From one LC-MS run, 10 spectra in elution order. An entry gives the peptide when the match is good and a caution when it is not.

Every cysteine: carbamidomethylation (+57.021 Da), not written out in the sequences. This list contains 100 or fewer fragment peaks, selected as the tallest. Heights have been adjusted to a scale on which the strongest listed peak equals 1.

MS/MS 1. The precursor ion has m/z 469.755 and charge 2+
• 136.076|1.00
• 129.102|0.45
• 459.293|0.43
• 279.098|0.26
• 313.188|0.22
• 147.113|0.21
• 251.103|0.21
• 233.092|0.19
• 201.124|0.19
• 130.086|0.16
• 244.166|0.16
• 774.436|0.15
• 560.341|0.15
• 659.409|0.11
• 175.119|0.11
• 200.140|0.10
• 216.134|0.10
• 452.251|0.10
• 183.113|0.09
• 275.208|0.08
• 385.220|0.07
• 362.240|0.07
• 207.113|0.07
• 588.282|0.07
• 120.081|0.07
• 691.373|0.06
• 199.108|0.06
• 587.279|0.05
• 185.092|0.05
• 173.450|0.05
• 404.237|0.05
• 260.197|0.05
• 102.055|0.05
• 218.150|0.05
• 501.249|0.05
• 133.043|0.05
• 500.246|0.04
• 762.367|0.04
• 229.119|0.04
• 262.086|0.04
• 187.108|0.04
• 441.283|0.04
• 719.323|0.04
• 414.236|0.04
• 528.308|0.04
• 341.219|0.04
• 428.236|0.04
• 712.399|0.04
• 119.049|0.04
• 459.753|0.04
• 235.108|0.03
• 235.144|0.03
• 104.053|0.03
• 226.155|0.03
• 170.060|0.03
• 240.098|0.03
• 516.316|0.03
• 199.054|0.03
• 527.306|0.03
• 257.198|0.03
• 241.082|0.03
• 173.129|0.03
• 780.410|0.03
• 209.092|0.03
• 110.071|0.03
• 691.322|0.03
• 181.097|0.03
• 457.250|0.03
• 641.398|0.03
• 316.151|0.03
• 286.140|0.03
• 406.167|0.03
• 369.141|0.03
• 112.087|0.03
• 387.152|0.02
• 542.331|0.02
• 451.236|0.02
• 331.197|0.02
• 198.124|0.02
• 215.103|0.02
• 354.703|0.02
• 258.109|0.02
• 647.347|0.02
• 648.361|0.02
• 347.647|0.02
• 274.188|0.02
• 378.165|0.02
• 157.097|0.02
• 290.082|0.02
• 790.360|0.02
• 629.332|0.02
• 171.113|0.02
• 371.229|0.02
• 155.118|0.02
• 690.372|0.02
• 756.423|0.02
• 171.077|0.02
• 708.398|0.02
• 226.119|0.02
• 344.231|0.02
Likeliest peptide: YDVTPSKK picked at isotope +1
Confidence: confident
Monoisotopic mass: 936.4916 Da
Share of listed intensity explained: 62%
Bond coverage: 7 of 7
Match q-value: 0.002
Order not fixed by the main ion series: none
What each peak is: 136.076 = imm Y, 129.102 = y1-18, 459.293 = y4, 279.098 = b2, 313.188 = internal PSK, 147.113 = y1, 251.103 = a2, 201.124 = internal VT, 130.086 = y1-17, 774.436 = y7, 560.341 = y5, 659.409 = y6, 216.134 = internal SK, 183.113 = internal VT-18, 275.208 = y2, 362.240 = y3, 199.108 = internal TP, 185.092 = internal PS, 187.108 = internal DV-28, 441.283 = y4-18, 414.236 = internal TPSK, 257.198 = y2-18, 173.129 = internal VT-28, 181.097 = internal TP-18, 641.398 = y6-18, 316.151 = internal DVT, 286.140 = internal TPS, 542.331 = y5-18, 198.124 = internal SK-18, 215.103 = internal DV, 378.165 = b3, 157.097 = internal PS-28, 171.113 = internal TP-28, 756.423 = y7-18, 344.231 = y3-18

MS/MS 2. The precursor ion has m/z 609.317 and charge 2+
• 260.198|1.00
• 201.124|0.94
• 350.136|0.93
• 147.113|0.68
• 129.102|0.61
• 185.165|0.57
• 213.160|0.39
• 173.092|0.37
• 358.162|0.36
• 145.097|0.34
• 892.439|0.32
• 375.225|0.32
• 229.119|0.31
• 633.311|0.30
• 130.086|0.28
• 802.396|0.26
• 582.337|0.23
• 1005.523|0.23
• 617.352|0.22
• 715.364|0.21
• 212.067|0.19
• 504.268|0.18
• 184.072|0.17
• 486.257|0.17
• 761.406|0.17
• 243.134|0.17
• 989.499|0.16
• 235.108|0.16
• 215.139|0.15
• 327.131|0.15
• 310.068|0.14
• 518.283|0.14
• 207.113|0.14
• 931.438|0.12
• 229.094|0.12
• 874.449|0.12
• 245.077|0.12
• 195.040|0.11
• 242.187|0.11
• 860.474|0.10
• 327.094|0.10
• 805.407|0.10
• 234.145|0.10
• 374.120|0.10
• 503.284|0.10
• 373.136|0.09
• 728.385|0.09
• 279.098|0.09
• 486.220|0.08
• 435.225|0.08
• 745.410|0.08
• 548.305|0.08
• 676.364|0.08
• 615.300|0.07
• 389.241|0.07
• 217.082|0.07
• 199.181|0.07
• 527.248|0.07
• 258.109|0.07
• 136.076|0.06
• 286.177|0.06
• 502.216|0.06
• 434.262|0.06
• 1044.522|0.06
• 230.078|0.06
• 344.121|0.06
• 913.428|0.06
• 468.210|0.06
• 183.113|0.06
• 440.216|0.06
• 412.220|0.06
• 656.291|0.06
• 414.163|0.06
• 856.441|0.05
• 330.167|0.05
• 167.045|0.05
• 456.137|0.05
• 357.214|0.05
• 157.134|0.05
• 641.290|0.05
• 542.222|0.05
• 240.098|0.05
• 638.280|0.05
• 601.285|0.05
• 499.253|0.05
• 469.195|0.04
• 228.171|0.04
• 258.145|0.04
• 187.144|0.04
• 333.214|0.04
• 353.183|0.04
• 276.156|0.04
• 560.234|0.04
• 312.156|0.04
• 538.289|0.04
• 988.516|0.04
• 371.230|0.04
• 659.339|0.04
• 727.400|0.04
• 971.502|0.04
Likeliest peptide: DIEVKN(+0.98)EELK
Confidence: confident
Monoisotopic mass: 1216.6187 Da
Share of listed intensity explained: 37%
Bond coverage: 8 of 9
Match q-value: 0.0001
Order not fixed by the main ion series: D1-I2
What each peak is: 260.198 = y2, 201.124 = a2, 147.113 = y1, 129.102 = y1-18, 358.162 = b3, 229.119 = b2, 633.311 = y5, 130.086 = y1-17, 486.257 = y8-18(2+), 761.406 = y6, 518.283 = y4, 242.187 = y2-18, 860.474 = y7, 374.120 = internal N(+0.98)EE, 615.300 = y5-18, 389.241 = y3, 502.216 = internal KN(+0.98)EE, 330.167 = a3, 357.214 = internal EVK, 371.230 = y3-18, 971.502 = y8-18

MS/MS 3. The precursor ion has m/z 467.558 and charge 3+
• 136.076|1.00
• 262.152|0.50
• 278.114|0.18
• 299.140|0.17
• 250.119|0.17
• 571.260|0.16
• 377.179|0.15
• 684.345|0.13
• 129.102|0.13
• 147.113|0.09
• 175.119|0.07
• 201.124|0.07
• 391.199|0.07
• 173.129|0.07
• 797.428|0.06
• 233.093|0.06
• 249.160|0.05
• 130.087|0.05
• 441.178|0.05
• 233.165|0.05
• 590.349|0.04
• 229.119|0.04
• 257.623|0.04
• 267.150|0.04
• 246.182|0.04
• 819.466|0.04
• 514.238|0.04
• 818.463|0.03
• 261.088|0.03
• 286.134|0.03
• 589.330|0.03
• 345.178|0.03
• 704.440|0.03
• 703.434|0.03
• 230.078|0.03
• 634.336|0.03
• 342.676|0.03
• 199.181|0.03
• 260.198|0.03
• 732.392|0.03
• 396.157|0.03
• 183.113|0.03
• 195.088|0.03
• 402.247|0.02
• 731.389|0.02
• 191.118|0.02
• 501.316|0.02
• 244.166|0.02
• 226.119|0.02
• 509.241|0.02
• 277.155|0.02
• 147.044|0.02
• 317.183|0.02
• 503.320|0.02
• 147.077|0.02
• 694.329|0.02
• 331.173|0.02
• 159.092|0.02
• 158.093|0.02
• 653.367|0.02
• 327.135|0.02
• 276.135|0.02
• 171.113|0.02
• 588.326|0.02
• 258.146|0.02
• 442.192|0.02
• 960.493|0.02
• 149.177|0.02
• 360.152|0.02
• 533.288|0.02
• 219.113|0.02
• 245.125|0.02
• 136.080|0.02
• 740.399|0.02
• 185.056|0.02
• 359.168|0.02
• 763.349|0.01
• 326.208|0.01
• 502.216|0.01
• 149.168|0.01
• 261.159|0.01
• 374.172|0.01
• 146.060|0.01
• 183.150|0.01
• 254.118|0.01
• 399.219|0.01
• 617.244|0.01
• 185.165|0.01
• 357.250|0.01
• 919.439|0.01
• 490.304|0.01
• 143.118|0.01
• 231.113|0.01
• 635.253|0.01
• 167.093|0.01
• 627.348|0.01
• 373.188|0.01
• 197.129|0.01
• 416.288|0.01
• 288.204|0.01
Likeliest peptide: YYNYLIGHN(+0.98)SR
Confidence: confident
Monoisotopic mass: 1399.6521 Da
Share of listed intensity explained: 63%
Bond coverage: 9 of 10
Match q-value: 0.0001
Order not fixed by the main ion series: none
What each peak is: 136.076 = imm Y, 262.152 = y2, 278.114 = internal YN, 299.140 = a2, 250.119 = internal YN-28, 571.260 = y5, 377.179 = y3, 684.345 = y6, 175.119 = y1, 391.199 = internal NYL, 797.428 = y7, 249.160 = internal YL-28, 441.178 = b3, 257.623 = y4(2+), 514.238 = y4, 286.134 = y5(2+), 342.676 = y6(2+), 195.088 = internal GH, 277.155 = internal YL, 158.093 = y1-17, 327.135 = b2, 171.113 = internal IG, 960.493 = y8, 360.152 = y3-17, 245.125 = y2-17, 359.168 = y3-18, 399.219 = y7(2+), 143.118 = internal IG-28, 167.093 = internal GH-28

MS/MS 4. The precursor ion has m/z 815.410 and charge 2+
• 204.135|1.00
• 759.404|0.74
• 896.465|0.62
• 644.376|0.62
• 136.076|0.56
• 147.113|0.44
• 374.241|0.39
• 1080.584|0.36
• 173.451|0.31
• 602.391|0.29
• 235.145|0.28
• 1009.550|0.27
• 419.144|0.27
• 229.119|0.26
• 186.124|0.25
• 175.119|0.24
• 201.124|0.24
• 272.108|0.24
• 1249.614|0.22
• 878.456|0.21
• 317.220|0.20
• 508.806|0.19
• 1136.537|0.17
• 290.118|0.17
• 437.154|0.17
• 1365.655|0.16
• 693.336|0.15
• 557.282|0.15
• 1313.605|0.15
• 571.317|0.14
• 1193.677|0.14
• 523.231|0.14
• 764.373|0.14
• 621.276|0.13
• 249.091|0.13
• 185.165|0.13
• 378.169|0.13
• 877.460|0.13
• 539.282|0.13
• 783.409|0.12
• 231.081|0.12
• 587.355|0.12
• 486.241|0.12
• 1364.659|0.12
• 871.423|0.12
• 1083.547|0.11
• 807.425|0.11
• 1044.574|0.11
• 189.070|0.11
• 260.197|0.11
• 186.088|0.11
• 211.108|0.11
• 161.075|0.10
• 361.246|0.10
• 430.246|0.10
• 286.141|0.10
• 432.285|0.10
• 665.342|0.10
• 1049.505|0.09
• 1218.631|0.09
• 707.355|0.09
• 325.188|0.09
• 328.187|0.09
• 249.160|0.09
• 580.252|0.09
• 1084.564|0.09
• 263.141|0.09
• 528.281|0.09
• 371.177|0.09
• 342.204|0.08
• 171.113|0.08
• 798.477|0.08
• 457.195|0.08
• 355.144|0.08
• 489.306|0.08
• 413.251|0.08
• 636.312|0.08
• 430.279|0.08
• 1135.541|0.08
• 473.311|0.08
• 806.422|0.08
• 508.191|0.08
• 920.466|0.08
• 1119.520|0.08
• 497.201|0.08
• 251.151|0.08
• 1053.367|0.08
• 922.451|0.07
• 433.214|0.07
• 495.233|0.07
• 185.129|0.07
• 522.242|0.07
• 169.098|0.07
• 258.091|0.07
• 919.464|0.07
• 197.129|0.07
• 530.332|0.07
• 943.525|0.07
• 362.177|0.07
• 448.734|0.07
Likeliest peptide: GMTM(+15.99)IALHN(+0.98)GGGVGIGK
Confidence: confident
Monoisotopic mass: 1628.8014 Da
Share of listed intensity explained: 50%
Bond coverage: 15 of 16
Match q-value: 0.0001
Order not fixed by the main ion series: G1-M2
What each peak is: 204.135 = y2, 759.404 = y9, 896.465 = y10, 644.376 = y8, 147.113 = y1, 374.241 = y4, 1080.584 = y12, 1009.550 = y11, 419.144 = b4-18, 186.124 = y2-18, 272.108 = b3-18, 317.220 = y3, 290.118 = b3, 437.154 = b4, 557.282 = b6-64, 1313.605 = b14, 1193.677 = y13, 621.276 = b6, 249.091 = internal TM(+15.99), 783.409 = prec-64(2+), 231.081 = internal TM(+15.99)-18, 587.355 = y7, 486.241 = b5-64, 871.423 = b8, 807.425 = b8-64, 189.070 = b2, 161.075 = a2, 171.113 = internal GI, 473.311 = y5, 251.151 = internal LH, 922.451 = b9-64, 433.214 = internal TM(+15.99)IA, 185.129 = internal IA, 522.242 = b10(2+), 530.332 = y6, 362.177 = internal TM(+15.99)I, 448.734 = y10(2+)

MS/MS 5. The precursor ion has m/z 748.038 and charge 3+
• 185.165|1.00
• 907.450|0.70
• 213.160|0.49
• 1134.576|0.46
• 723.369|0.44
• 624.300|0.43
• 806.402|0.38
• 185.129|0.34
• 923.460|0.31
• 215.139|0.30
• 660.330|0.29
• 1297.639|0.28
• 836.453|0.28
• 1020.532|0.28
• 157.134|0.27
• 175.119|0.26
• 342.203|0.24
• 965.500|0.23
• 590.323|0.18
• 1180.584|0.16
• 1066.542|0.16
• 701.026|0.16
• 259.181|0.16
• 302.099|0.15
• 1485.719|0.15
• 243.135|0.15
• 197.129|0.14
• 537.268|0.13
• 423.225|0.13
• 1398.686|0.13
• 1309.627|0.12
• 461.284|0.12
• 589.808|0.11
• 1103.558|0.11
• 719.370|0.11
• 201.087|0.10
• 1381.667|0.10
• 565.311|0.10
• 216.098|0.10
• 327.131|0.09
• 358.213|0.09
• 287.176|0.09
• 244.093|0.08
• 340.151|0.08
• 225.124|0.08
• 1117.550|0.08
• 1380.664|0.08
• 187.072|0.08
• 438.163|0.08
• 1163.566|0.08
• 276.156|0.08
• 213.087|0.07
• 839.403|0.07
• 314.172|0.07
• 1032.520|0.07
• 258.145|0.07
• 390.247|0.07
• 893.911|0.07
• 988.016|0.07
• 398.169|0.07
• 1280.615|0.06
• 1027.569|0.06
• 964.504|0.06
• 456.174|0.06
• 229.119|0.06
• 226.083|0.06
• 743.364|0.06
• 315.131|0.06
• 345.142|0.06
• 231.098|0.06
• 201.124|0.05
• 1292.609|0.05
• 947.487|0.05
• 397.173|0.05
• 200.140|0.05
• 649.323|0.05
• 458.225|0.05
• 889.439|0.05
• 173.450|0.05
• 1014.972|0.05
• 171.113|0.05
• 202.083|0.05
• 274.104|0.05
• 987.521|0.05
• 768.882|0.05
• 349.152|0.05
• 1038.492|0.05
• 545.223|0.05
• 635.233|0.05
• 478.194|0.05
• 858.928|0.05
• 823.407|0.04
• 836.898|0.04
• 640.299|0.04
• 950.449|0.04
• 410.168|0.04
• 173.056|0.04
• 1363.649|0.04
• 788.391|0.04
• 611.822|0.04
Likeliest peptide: VIEIDGESTYNLTSEEASKR picked at isotope +1
Confidence: fairly confident
Monoisotopic mass: 2240.0808 Da
Share of listed intensity explained: 50%
Bond coverage: 15 of 19
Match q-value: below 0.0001
Order not fixed by the main ion series: V1-I2, D5-E7, S18-K19
What each peak is: 185.165 = a2, 907.450 = y8, 213.160 = b2, 1134.576 = y10, 806.402 = y7, 215.139 = internal LT, 1297.639 = y11, 1020.532 = y9, 175.119 = y1, 342.203 = b3, 590.323 = y5, 302.099 = internal DGE, 1485.719 = y13, 243.135 = internal IE, 197.129 = internal LT-18, 1398.686 = y12, 461.284 = y4, 719.370 = y6, 201.087 = internal EA, 1381.667 = y12-17, 225.124 = internal IE-18, 1117.550 = y10-17, 187.072 = internal GE, 390.247 = y3, 893.911 = y16(2+), 1280.615 = y11-17, 229.119 = internal ID, 743.364 = y13(2+), 201.124 = internal ID-28, 649.323 = y11(2+), 889.439 = y8-18, 1014.972 = y18(2+), 274.104 = internal GES, 950.449 = y17(2+), 173.056 = internal DG, 788.391 = y7-18

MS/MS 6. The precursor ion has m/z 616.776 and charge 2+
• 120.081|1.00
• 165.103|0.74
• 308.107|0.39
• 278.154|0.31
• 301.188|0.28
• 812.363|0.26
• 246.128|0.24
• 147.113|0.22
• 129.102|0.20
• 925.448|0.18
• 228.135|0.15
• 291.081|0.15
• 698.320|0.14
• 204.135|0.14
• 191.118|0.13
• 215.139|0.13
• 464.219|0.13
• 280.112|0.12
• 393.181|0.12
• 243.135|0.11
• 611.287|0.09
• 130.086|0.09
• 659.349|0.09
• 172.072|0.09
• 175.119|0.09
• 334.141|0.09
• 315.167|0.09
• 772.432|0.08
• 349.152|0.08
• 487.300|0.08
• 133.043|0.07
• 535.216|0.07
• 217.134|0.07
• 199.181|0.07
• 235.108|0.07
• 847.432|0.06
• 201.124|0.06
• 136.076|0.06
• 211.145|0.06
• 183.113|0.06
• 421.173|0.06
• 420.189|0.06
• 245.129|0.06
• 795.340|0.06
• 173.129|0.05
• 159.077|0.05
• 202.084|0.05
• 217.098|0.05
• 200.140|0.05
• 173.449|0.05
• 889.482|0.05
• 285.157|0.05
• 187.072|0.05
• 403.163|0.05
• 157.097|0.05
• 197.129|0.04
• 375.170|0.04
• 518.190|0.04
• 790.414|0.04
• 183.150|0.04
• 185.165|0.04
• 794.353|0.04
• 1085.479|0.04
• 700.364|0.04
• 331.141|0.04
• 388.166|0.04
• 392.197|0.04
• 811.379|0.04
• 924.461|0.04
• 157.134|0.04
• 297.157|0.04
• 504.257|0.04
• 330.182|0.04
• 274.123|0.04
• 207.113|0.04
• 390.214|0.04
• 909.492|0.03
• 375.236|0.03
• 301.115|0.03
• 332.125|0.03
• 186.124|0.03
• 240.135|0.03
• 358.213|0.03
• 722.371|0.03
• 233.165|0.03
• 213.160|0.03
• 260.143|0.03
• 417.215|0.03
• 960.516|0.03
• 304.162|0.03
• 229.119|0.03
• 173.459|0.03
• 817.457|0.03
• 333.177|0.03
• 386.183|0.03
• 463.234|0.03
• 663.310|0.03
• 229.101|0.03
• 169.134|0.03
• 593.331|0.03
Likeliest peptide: FCINSFAN(+0.98)MK
Confidence: confident
Monoisotopic mass: 1231.5366 Da
Share of listed intensity explained: 45%
Bond coverage: 9 of 9
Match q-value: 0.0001
Order not fixed by the main ion series: none
What each peak is: 120.081 = imm F, 308.107 = b2, 278.154 = y2, 812.363 = y7, 147.113 = y1, 129.102 = y1-18, 925.448 = y8, 698.320 = y6, 464.219 = y4, 280.112 = a2, 393.181 = y3, 611.287 = y5, 130.086 = y1-17, 334.141 = internal FAN(+0.98), 315.167 = internal INS, 349.152 = internal NSF, 133.043 = imm C(cam), 421.173 = internal SFAN(+0.98), 420.189 = internal NSFA, 795.340 = y7-17, 375.170 = y3-18, 794.353 = y7-18, 1085.479 = y9, 331.141 = internal NSF-18, 388.166 = internal CIN, 297.157 = internal INS-18, 260.143 = y2-18

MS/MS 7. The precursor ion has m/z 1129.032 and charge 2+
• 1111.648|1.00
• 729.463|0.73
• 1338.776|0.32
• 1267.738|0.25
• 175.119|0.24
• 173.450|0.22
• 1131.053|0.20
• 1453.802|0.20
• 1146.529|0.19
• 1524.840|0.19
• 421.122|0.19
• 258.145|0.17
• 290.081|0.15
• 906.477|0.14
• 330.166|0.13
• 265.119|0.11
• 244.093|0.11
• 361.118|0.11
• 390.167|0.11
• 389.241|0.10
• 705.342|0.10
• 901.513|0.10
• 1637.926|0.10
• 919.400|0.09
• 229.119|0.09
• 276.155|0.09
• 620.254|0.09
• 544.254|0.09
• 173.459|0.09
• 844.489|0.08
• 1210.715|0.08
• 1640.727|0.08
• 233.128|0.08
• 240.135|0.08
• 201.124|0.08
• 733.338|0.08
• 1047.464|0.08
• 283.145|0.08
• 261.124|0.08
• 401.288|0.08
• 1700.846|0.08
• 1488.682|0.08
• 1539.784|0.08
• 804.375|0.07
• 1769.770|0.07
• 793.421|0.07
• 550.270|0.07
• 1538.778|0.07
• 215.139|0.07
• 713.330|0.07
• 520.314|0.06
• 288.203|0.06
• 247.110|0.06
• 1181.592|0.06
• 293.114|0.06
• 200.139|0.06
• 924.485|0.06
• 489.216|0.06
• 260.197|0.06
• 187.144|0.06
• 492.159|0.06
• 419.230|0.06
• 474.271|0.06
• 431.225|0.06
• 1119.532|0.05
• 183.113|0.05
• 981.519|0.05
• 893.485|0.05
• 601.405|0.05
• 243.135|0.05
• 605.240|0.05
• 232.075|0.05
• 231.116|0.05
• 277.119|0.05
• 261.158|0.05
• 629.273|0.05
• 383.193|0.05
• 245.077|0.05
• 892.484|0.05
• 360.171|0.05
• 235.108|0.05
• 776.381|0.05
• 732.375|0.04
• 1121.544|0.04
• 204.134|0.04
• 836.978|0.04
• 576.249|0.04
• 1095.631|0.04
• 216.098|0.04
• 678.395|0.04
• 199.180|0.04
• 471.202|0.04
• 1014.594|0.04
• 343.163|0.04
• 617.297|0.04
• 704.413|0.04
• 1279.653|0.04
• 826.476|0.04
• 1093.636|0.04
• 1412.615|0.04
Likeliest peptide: EYTDNLEN(+0.98)RFELDEVLEK
Confidence: doubtful
Close rivals: EYTDN(+0.98)LENRFELDEVLEK, doubtful
The site of the modification is ambiguous.
What each peak is, assuming the first: 258.145 = y2-18, 265.119 = a2, 389.241 = y3, 276.155 = y2, 1640.727 = b13, 1047.464 = b17-17(2+), 1769.770 = b14, 293.114 = b2, 732.375 = y6, 1412.615 = b11

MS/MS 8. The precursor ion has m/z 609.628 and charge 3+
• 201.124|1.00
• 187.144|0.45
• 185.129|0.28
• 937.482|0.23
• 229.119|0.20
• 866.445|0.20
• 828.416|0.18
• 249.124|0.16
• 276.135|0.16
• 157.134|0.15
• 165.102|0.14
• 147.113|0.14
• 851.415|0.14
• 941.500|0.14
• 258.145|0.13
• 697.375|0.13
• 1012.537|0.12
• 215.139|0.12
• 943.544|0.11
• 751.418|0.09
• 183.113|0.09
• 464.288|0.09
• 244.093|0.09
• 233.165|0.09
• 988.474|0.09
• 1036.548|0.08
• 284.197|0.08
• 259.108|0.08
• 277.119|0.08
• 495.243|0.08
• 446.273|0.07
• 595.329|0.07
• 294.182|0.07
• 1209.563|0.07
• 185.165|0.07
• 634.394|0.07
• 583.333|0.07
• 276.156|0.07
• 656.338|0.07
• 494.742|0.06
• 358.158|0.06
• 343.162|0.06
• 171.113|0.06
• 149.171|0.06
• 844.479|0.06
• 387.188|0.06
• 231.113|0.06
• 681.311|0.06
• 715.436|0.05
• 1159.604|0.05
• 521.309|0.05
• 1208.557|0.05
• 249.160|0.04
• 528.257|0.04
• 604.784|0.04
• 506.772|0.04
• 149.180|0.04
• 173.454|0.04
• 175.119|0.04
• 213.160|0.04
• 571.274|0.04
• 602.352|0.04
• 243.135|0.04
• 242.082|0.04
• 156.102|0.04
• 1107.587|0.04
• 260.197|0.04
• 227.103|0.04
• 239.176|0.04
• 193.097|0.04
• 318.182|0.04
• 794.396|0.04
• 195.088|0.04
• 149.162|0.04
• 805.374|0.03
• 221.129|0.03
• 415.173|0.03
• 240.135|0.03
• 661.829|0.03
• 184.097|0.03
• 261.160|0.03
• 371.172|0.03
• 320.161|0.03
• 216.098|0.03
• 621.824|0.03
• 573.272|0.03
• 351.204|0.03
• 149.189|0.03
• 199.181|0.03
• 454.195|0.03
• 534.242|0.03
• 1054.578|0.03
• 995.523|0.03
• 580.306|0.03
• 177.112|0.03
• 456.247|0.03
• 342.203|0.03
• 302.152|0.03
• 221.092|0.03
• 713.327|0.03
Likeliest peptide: DLEFIGYHGLFEEEK picked at isotope +1
Confidence: confident
Monoisotopic mass: 1824.8570 Da
Share of listed intensity explained: 30%
Bond coverage: 10 of 14
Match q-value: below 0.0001
Order not fixed by the main ion series: D1-L2, F4-I5, G6-Y7
What each peak is: 201.124 = a2, 229.119 = b2, 147.113 = y1, 851.415 = y7, 258.145 = y2-18, 988.474 = y8, 259.108 = y4-17(2+), 495.243 = y8(2+) 13C, 1209.563 = y10 13C, 276.156 = y2, 494.742 = y8(2+), 358.158 = b3, 387.188 = y3-18, 681.311 = y5, 1208.557 = y10, 604.784 = y10(2+), 318.182 = internal FIG, 794.396 = y6, 415.173 = internal GYHG, 534.242 = y4

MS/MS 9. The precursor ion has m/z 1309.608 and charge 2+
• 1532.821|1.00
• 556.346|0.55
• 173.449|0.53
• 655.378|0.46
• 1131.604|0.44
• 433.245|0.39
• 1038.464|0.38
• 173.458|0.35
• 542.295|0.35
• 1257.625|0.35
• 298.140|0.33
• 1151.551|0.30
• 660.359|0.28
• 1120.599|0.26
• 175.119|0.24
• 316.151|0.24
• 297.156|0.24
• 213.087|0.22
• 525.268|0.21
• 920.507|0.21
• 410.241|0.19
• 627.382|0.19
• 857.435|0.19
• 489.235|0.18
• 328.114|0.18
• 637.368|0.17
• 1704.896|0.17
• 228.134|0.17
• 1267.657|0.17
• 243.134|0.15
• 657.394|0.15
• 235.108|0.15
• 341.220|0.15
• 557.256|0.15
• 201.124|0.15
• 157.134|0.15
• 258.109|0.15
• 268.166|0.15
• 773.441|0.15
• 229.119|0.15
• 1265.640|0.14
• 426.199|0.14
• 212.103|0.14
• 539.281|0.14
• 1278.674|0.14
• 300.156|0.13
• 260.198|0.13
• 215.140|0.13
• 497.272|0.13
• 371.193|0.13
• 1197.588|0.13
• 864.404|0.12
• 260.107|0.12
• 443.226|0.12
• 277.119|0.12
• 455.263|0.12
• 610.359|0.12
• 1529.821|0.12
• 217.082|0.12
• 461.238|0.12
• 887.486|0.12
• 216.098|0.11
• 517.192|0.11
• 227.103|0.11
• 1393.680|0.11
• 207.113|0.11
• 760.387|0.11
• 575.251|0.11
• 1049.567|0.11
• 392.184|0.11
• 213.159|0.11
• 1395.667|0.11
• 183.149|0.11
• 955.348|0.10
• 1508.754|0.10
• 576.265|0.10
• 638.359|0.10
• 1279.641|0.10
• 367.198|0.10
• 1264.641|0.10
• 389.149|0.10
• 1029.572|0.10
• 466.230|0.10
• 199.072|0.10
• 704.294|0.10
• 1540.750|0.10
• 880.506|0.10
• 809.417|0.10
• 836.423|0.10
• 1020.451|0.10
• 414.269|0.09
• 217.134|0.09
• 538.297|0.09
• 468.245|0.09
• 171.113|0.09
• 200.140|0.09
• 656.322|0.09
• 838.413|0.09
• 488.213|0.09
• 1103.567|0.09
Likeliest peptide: DTVMQEEFEETFPFTETPAQLK picked at isotope +1
Confidence: confident
Monoisotopic mass: 2616.1942 Da
Share of listed intensity explained: 15%
Bond coverage: 11 of 21
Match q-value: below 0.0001
Order not fixed by the main ion series: D1-T2, M4-Q5, E7-E9, E10-T11, P13-F14, T15-E16, P18-Q20, L21-K22
What each peak is: 556.346 = y5, 1131.604 = y10, 298.140 = b3-18, 316.151 = b3, 657.394 = y6, 1278.674 = y11, 260.198 = y2, 217.082 = b2, 887.486 = y8, 575.251 = b5, 1508.754 = y13, 199.072 = b2-18, 704.294 = b6

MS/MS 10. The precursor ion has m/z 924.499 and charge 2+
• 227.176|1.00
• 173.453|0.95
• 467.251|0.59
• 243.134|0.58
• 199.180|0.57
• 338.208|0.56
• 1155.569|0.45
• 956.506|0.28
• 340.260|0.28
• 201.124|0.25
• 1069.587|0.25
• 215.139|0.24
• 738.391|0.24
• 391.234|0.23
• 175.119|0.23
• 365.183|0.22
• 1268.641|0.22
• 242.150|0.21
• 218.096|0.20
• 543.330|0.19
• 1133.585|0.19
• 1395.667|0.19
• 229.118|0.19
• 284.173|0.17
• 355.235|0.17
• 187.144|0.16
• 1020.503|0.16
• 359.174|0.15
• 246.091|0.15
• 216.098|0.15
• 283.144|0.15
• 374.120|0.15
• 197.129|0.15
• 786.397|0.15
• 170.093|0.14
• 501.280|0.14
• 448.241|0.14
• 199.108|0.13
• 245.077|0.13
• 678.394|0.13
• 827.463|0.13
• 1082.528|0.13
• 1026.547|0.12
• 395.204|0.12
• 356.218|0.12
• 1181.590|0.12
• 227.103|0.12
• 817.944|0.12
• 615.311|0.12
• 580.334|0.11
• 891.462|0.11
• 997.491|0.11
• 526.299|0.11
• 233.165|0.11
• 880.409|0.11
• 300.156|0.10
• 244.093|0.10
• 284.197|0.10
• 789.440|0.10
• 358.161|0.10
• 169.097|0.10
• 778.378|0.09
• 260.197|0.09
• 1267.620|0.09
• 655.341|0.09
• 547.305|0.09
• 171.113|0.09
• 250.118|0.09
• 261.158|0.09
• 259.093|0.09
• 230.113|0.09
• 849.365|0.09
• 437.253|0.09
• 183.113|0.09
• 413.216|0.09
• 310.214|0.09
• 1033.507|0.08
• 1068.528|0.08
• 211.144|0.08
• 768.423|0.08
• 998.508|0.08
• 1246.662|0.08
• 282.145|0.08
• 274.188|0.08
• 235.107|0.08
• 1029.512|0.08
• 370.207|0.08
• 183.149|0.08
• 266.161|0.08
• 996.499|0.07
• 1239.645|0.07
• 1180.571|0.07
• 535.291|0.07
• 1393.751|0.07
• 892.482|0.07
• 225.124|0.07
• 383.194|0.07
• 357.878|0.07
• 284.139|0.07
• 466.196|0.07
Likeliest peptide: ILILGASFEDELVEATK
Confidence: fairly confident
Monoisotopic mass: 1846.9928 Da
Share of listed intensity explained: 15%
Bond coverage: 8 of 16
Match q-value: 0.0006
Order not fixed by the main ion series: G5-S7, E9-D10, E11-L12, E14-K17
What each peak is: 227.176 = b2, 199.180 = a2, 340.260 = b3, 1395.667 = y13, 448.241 = y4, 789.440 = y7, 547.305 = y5, 1033.507 = y9, 1180.571 = y10

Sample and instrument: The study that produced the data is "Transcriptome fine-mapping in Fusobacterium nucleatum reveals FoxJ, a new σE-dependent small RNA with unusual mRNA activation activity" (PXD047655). The sample was sourced from Fusobacterium nucleatum subsp. nucleatum ATCC 23726. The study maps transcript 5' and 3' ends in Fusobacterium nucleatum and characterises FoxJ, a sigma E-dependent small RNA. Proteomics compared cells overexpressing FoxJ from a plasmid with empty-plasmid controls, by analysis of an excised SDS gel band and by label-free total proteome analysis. Recorded for this sample: strain: ATCC 23726; material: cells; genome: NZ_CP028109.1. Digestion of the proteins employed trypsin. Spectra were recorded on Orbitrap Fusion using HCD fragmentation.